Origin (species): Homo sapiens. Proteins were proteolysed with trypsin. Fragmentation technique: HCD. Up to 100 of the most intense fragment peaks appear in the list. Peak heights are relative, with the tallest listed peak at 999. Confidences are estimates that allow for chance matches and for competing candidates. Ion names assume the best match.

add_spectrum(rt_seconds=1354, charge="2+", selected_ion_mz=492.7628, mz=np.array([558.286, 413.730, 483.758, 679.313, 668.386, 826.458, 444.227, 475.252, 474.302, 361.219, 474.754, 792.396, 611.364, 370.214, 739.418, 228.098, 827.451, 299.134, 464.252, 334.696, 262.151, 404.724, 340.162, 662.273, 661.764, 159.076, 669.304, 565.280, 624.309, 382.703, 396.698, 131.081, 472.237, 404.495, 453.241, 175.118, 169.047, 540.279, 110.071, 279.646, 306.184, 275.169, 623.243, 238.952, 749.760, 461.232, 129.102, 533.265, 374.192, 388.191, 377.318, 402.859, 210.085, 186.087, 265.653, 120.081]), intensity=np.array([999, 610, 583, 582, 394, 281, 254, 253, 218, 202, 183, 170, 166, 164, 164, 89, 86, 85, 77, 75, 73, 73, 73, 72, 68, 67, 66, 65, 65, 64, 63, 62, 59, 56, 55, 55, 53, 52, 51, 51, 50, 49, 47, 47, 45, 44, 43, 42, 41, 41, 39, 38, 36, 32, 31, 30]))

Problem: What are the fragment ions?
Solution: 175.118 y1 +R | 262.151 y2 +S | 361.219 y3 +V | 474.302 y4 +L | 611.364 y5 +H | 306.184 y5 2+ | 668.386 y6 +G | 334.696 y6 2+ | 739.418 y7 +A | 370.214 y7 2+ | 826.458 y8 +S | 413.730 y8 2+ | 464.252 y9 2+ +T | 159.076 b2 +GT | 624.309 b7 | 404.724 y8-H2O 2+ | 228.098 b3-H2O | 299.134 b4-H2O | 792.396 b9-H2O | 396.698 b9-H2O 2+ | 131.081 a2 | 483.758 p-H2O 2+ | 110.071 Imm-H

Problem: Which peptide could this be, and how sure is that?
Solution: {"GTSAGHLVSR": 0.99}

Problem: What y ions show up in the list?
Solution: y1, y2, y3, y4, y5, y6, y7, y8 and y9.

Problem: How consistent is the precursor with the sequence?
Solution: The error is -3.9 ppm relative to the theoretical m/z of 492.7647.

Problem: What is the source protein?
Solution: Protocadherin gamma-C3 (PCDHGC3, Q9UN70), residues 583 to 592.

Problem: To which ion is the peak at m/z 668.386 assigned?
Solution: m/z 668.386: y6, the last 6 residues (GHLVSR), charge 1+.